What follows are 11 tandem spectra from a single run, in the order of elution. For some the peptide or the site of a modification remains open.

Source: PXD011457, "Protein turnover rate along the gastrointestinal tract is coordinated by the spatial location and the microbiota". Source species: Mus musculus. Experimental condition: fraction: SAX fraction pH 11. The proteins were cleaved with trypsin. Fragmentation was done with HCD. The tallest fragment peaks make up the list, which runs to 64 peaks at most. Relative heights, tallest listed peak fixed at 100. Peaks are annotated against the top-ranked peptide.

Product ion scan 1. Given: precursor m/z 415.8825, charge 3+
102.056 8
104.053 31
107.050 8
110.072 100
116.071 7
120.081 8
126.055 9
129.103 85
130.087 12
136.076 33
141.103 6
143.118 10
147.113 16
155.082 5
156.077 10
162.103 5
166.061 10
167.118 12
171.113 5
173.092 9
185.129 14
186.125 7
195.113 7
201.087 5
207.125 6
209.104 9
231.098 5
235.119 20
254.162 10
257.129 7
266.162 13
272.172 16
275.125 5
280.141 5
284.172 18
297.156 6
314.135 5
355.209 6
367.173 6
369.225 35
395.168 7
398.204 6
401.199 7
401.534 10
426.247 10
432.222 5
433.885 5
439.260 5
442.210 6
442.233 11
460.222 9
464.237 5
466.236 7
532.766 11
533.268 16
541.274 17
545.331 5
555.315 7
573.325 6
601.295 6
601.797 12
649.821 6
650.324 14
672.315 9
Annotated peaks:
ion	m/z
imm(E)	102.056
imm(M)	104.053
imm(H)	110.072
y1-H2O	129.103
y1-NH3	130.087
y1	147.113
y2-H2O	266.162
internal-AAH	280.141
y2	284.172
y3	355.209
internal-DAAH	395.168
b7-H2O²⁺	401.199
y4	426.247
b4-H2O	442.233
y5	541.274
a5	545.331
b5-H2O	555.315
b5	573.325
y6	672.315
Top candidate: KTETIMDAAHK picked at isotope +1
Certainty: confident
Molecular formula: C52H89N15O18S
Monoisotopic mass: 1243.6231 Da
Cleavages seen: 6 of 10
Source protein: Proline-serine-threonine phosphatase-interacting protein 2 (Pstpip2, Q99M15)
Protein's organism: Mus musculus

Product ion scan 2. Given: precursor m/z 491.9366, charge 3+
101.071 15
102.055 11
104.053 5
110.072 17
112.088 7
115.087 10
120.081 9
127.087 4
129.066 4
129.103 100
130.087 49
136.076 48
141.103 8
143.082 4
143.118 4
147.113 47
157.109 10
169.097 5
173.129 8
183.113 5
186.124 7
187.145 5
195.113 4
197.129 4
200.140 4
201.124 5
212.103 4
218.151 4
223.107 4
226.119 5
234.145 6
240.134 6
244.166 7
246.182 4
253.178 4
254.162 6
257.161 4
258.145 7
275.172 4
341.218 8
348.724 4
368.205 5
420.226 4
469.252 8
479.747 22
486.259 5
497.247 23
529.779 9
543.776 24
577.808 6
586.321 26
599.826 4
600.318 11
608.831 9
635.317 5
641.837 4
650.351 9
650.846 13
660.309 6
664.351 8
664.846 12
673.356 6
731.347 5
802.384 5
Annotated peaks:
ion	m/z
imm(Q)	101.071
imm(E)	102.055
imm(R-NH3)	112.088
internal-AA-CO	115.087
y1-H2O	129.103
y1-NH3	130.087
imm(Y)	136.076
internal-AA	143.082
y1	147.113
internal-PN	212.103
b2	254.162
y2-H2O	257.161
y2-NH3	258.145
y2	275.172
b3	368.205
a4	469.252
b8²⁺	479.747
precursor-NH3³⁺	486.259
b4	497.247
b9²⁺	543.776
b10²⁺	600.318
y11-H2O²⁺	650.351
y11-H2O²⁺ M+1	650.846
b5	660.309
b11²⁺	664.351
b11²⁺ M+1	664.846
b6	731.347
b7	802.384
Top candidate: RPNEYAARQLQK
Certainty: confident
Molecular formula: C63H104N22O19
Monoisotopic mass: 1472.7848 Da
Cleavages seen: 10 of 11
Source protein: Annexin A13 (Anxa13, Q99JG3)
Protein's organism: Mus musculus

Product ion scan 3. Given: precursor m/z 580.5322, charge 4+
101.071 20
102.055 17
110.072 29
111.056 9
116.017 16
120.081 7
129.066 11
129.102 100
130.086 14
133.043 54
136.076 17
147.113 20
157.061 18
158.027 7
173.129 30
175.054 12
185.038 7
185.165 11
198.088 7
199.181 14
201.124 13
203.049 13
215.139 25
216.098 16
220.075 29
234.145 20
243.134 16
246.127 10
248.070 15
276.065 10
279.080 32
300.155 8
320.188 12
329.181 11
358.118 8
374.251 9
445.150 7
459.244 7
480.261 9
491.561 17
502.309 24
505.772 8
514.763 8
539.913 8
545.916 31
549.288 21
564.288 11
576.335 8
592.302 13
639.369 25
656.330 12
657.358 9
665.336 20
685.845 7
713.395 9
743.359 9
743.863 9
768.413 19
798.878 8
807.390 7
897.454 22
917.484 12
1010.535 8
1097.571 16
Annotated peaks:
ion	m/z
imm(Q)	101.071
imm(E)	102.055
imm(H)	110.072
y1-H2O	129.102
y1-NH3	130.086
a1	133.043
y1	147.113
y2-NH3	201.124
a2	220.075
b2	248.070
y5²⁺	320.188
internal-QSL	329.181
b3-H2O	358.118
y3	374.251
b4-H2O	445.150
y4	502.309
y8²⁺	505.772
y9²⁺	549.288
y5	639.369
y11²⁺	685.845
y12²⁺	743.359
y12²⁺ M+1	743.863
y6	768.413
y13-NH3²⁺	798.878
y13²⁺	807.390
y7	897.454
y8	1010.535
y9	1097.571
Top candidate: C[+57.0215]SQSLKQDC[+57.0215]ISLEEHQRAK picked at isotope +2
Certainty: confident
Molecular formula: C93H157N31O34S2
Monoisotopic mass: 2316.0951 Da
Cleavages seen: 12 of 18
Source protein: E3 ubiquitin-protein ligase DTX3L (Dtx3l, Q3UIR3)
Protein's organism: Mus musculus

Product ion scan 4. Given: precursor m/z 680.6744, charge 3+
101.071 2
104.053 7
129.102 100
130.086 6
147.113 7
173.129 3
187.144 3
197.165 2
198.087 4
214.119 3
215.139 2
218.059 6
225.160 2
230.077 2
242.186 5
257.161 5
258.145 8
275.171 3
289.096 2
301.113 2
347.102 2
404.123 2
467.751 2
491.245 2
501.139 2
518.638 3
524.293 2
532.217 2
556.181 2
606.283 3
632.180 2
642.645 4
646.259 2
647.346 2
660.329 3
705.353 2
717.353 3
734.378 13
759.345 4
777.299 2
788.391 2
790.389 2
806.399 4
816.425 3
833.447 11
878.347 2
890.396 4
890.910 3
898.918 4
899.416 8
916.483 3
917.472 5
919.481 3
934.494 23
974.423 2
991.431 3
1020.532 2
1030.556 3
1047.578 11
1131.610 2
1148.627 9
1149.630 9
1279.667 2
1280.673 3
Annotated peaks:
ion	m/z
imm(Q)	101.071
imm(M)	104.053
y1-H2O	129.102
y1-NH3	130.086
y1	147.113
internal-TL-CO	187.144
internal-TL	215.139
internal-GC[+57.0215]	218.059
b2-NH3	225.160
internal-DN	230.077
b2	242.186
y2-H2O	257.161
y2-NH3	258.145
y2	275.171
internal-GC[+57.0215]A	289.096
internal-ADN	301.113
internal-C[+57.0215]AD	347.102
internal-GC[+57.0215]AD	404.123
y8²⁺	467.751
y4	491.245
y9²⁺	524.293
y5	647.346
y6-NH3	717.353
y6	734.378
b7	759.345
y14²⁺	790.389
y7-NH3	816.425
y7	833.447
y16²⁺	898.918
y16²⁺ M+1	899.416
y8-H2O	916.483
y8-NH3	917.472
y8	934.494
b9	991.431
y9-NH3	1030.556
y9	1047.578
y10	1148.627
y10 M+1	1149.630
y11	1279.667
y11 M+1	1280.673
Top candidate: IKGC[+57.0215]ADNMTLTVSRSEQK picked at isotope +2
Certainty: confident
Molecular formula: C82H144N26O30S2
Monoisotopic mass: 2036.9983 Da
Cleavages seen: 12 of 17
Source protein: PDZ and LIM domain protein 1 (Pdlim1, O70400)
Protein's organism: Mus musculus

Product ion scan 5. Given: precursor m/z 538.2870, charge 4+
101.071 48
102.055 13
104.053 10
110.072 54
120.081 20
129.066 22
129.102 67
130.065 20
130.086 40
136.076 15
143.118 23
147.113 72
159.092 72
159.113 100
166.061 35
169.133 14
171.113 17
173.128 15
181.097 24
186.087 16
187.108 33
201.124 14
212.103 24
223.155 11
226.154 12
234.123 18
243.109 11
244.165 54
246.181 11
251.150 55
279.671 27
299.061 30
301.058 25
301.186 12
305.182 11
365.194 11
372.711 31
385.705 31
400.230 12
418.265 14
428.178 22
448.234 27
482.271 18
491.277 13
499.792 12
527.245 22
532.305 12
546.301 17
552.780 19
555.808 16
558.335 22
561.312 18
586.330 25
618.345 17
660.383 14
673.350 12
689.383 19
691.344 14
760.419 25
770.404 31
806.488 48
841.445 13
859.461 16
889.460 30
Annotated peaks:
ion	m/z
imm(E)	102.055
imm(H)	110.072
y1-H2O	129.102
y1-NH3	130.086
y1	147.113
a2	223.155
y2-H2O	226.154
y2	244.165
b2	251.150
y7²⁺	385.705
internal-PNSE	428.178
b9-H2O²⁺	482.271
b9²⁺	491.277
internal-PNSEV	527.245
y6	673.350
y7	770.404
y8	841.445
Top candidate: IHSTRSLVSQ[+0.9840]PTAPNSEVPK picked at isotope +1
Certainty: fairly confident
Molecular formula: C92H153N27O32
Monoisotopic mass: 2148.1175 Da
Cleavages seen: 7 of 19
Source protein: FERM, ARHGEF and pleckstrin domain-containing protein 1 (Farp1, F8VPU2)
Protein's organism: Mus musculus

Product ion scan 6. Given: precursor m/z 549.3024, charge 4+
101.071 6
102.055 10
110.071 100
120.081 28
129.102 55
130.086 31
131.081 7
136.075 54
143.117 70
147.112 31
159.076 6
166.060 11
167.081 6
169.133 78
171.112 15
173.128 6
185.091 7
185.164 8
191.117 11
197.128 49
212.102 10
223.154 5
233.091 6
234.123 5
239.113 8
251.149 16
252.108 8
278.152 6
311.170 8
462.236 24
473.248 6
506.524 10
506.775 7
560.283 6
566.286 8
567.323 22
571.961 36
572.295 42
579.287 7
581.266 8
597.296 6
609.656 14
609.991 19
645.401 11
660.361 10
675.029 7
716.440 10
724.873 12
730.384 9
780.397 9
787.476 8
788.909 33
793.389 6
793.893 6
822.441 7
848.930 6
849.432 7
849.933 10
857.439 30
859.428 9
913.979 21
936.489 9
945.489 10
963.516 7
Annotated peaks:
ion	m/z
imm(Q)	101.071
imm(E)	102.055
imm(H)	110.071
y1-H2O	129.102
y1-NH3	130.086
imm(Y)	136.075
a2	143.117
y1	147.112
internal-VP-CO	169.133
b2	171.112
internal-VP	197.128
internal-IH-CO	223.154
internal-IH	251.149
y17⁴⁺	506.524
y17⁴⁺ M+1	506.775
y14³⁺	571.961
y14³⁺ M+1	572.295
y15³⁺	609.656
y15³⁺ M+1	609.991
y11²⁺	660.361
y17³⁺	675.029
y12²⁺	724.873
b13-H2O²⁺	730.384
y13-NH3²⁺	780.397
y13²⁺	788.909
y14-NH3²⁺	848.930
y14-NH3²⁺ M+1	849.432
y14-NH3²⁺ M+2	849.933
y14²⁺	857.439
y15²⁺	913.979
y16²⁺	963.516
Top candidate: AVPVIHQEGNRLYREGQVK picked at isotope +1
Certainty: fairly confident
Molecular formula: C96H157N31O28
Monoisotopic mass: 2192.1814 Da
Cleavages seen: 8 of 18
Source protein: AH receptor-interacting protein (Aip, O08915)
Protein's organism: Mus musculus

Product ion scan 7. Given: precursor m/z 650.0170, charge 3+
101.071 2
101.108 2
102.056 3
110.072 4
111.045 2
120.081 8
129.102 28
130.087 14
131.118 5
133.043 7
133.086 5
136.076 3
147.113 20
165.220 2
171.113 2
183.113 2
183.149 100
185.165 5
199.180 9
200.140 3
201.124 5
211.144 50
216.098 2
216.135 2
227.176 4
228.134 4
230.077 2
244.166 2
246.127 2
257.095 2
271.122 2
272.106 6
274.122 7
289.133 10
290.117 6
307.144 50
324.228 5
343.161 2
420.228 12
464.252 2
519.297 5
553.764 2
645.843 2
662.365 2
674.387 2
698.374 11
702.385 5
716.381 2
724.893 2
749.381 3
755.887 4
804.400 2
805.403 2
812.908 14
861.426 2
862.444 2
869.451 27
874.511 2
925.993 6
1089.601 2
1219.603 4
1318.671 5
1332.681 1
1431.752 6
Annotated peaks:
ion	m/z
imm(Q)	101.071
imm(K)	101.108
imm(E)	102.056
imm(F)	120.081
y1-H2O	129.102
y1-NH3	130.087
imm(C(cam))	133.043
y1	147.113
a2	183.149
internal-LL-CO	199.180
internal-LN-CO	200.140
b2	211.144
internal-SQ	216.098
internal-LL	227.176
internal-LN	228.134
internal-ND	230.077
internal-LC[+57.0215]-CO	246.127
internal-LC[+57.0215]	274.122
y2-H2O	289.133
y2-NH3	290.117
y2	307.144
b3	324.228
internal-LND	343.161
y3	420.228
y4	519.297
y11²⁺	698.374
y6	749.381
y12²⁺	755.887
y13-NH3²⁺	804.400
y13²⁺	812.908
y14²⁺	869.451
y15²⁺	925.993
Top candidate: PLLNDSQFRKTEVLC[+57.0215]K
Certainty: fairly confident
Molecular formula: C85H142N24O26S
Monoisotopic mass: 1947.0248 Da
Cleavages seen: 10 of 15

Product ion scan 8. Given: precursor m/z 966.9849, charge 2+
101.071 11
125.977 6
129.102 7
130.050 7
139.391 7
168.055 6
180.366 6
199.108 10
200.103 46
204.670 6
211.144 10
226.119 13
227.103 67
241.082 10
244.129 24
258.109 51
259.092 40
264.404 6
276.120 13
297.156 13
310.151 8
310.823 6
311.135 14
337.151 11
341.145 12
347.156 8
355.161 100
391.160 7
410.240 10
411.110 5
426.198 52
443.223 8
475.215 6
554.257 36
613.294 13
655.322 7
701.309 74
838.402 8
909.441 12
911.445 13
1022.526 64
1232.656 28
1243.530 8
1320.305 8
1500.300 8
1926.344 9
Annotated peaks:
ion	m/z
imm(Q)	101.071
y1-H2O	130.050
y2-H2O	258.109
y2-NH3	259.092
y2	276.120
internal-PQA	297.156
internal-PEQ-H2O	337.151
internal-PDQ	341.145
y3	347.156
internal-PEQ	355.161
internal-PQAL	410.240
internal-PEQA	426.198
y4	475.215
internal-PEQAQ	554.257
b6	613.294
y6	701.309
b8	838.402
b9	909.441
y8	911.445
b10	1022.526
b12	1232.656
Top candidate: KGSPDQPQALPLPEQAQE
Certainty: fairly confident
Molecular formula: C83H133N23O30
Monoisotopic mass: 1931.9589 Da
Cleavages seen: 8 of 17
Source protein: Apolipoprotein A-IV (Apoa4, P06728)
Protein's organism: Mus musculus

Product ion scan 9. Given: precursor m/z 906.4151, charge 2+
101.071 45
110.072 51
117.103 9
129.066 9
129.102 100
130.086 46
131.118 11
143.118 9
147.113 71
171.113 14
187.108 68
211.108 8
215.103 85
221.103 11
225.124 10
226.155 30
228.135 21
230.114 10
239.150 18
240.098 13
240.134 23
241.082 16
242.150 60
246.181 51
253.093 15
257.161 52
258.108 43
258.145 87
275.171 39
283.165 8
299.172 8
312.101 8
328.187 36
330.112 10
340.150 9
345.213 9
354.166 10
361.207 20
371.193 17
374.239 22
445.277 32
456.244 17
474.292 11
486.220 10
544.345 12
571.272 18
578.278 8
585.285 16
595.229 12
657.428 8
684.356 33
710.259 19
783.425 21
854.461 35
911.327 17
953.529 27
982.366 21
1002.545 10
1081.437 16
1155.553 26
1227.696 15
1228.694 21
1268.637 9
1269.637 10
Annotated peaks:
ion	m/z
imm(Q)	101.071
imm(H)	110.072
y1-H2O	129.102
y1-NH3	130.086
y1	147.113
y2	246.181
internal-AVQ	299.172
b3-H2O	312.101
internal-LDV	328.187
b3	330.112
y3	361.207
internal-QEL	371.193
y4	474.292
internal-QELD	486.220
b5	595.229
b6	710.259
b8	911.327
b9	982.366
b10	1081.437
Top candidate: C[+39.9949]SVQHDSNAVQELDVK
Certainty: leaning

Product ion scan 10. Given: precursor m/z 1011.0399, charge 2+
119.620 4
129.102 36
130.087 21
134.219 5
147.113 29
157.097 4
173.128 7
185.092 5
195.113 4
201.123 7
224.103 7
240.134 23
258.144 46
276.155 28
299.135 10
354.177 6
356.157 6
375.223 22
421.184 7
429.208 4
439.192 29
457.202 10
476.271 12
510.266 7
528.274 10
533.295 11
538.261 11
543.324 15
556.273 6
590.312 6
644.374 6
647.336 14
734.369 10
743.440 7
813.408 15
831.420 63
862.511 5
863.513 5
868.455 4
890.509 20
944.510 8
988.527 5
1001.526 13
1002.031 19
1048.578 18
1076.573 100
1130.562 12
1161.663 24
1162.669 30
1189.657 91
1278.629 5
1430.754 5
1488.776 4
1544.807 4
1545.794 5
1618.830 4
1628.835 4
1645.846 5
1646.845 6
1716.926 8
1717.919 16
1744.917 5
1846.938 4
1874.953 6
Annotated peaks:
ion	m/z
y1-H2O	129.102
y1-NH3	130.087
y1	147.113
internal-PS-CO	157.097
internal-VT-CO	173.128
internal-PS	185.092
internal-VT	201.123
y2-H2O	258.144
y2	276.155
internal-PSGG	299.135
internal-PSGGG	356.157
y3	375.223
internal-PSGGGT	457.202
y4	476.271
y11-H2O²⁺	528.274
y5	533.295
b5	543.324
y6	590.312
b6	644.374
y7	647.336
y8	734.369
b7	743.440
y9-H2O	813.408
y9	831.420
a8	862.511
a8 M+1	863.513
b8	890.509
y10	944.510
precursor-H2O²⁺	1001.526
precursor-NH3²⁺	1002.031
a10	1048.578
b10	1076.573
y12	1130.562
a11	1161.663
a11 M+1	1162.669
b11	1189.657
b14	1430.754
b16	1544.807
b17-NH3	1628.835
b17	1645.846
b17 M+1	1646.845
a18	1716.926
a18 M+1	1717.919
b18	1744.917
Top candidate: VSVTRTVFGELPSGGGTVEK picked at isotope +1
Certainty: confident
Molecular formula: C88H146N24O30
Monoisotopic mass: 2019.0637 Da
Cleavages seen: 14 of 19
Source protein: Galactose mutarotase (Galm, Q8K157)
Protein's organism: Mus musculus

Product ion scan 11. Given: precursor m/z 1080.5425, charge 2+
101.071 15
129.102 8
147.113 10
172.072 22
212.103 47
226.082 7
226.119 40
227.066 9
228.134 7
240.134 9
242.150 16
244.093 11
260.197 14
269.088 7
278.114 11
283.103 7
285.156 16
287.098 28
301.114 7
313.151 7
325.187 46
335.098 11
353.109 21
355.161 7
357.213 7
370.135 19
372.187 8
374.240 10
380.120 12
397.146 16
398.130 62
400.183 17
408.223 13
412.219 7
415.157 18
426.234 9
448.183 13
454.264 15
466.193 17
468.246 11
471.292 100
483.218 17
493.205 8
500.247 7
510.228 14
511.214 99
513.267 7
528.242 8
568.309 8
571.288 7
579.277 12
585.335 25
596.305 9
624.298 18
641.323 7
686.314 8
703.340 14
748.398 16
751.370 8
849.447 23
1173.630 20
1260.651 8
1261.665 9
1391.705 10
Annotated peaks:
ion	m/z
a1	101.071
y1-H2O	129.102
y1	147.113
internal-GN	172.072
internal-NP	212.103
b2-H2O	226.082
internal-PQ	226.119
b2-NH3	227.066
internal-NL	228.134
internal-LQ	242.150
b2	244.093
y2	260.197
internal-YN	278.114
b3-H2O	283.103
internal-GNL	285.156
internal-N[+0.9840]GN	287.098
b3	301.114
internal-SPQ	313.151
internal-PQV	325.187
y3-NH3	357.213
y3	374.240
b4-H2O	397.146
b4-NH3	398.130
internal-N[+0.9840]GNL	400.183
internal-SPQV	412.219
b4	415.157
internal-PQVT	426.234
y4-NH3	454.264
y4	471.292
a5	500.247
b5-H2O	510.228
b5-NH3	511.214
b5	528.242
y5-NH3	568.309
y5	585.335
b6-NH3	624.298
b6	641.323
internal-PQVTYN	703.340
y6	748.398
b7-H2O	751.370
y7	849.447
y10	1173.630
y11	1260.651
y11 M+1	1261.665
y12	1391.705
Top candidate: QN[+0.9840]GNLLQMSPQVTYNPNLK
Certainty: confident
Molecular formula: C93H150N26O31S
Monoisotopic mass: 2159.0681 Da
Cleavages seen: 15 of 18
Source protein: Sucrase-isomaltase, intestinal (Mgam, A0A571BF69)
Protein's organism: Mus musculus